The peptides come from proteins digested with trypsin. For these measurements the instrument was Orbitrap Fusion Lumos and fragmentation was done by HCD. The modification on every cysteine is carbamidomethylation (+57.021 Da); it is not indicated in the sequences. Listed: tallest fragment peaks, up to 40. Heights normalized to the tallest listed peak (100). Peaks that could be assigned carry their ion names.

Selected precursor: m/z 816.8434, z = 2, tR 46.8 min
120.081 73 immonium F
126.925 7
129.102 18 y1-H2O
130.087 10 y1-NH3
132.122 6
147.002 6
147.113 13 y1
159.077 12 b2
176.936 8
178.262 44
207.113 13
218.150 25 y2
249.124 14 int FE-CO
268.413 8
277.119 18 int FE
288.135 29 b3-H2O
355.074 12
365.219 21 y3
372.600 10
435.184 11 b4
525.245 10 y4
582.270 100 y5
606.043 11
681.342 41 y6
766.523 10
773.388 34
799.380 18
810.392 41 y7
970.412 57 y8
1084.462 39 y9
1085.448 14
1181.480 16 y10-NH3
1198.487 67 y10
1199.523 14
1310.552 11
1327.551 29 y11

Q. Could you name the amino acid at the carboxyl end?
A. Lysine, symbol K.

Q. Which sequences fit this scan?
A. ASFENNCEVGCFAK
Assignment confidence: high, 99%

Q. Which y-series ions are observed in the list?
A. y1, y2, y3, y4, y5, y6, y7, y8, y9, y10 and y11.

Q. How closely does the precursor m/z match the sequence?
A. Referenced to the computed m/z of 816.8427, the error is +0.9 ppm.